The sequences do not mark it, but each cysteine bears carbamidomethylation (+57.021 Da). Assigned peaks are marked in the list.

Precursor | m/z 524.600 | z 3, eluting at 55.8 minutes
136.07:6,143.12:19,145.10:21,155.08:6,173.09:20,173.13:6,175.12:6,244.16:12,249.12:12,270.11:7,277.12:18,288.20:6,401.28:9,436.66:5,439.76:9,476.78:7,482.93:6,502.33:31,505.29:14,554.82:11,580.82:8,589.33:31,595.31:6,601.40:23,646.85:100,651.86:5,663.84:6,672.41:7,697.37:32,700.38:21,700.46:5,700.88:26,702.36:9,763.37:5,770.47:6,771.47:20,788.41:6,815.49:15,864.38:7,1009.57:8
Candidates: unknown
Neutral mass: 1570.778 Da

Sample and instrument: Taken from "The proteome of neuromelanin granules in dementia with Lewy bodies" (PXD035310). Species: Homo sapiens. The digest was prepared with trypsin. Run on Orbitrap Fusion Lumos, fragmented with HCD.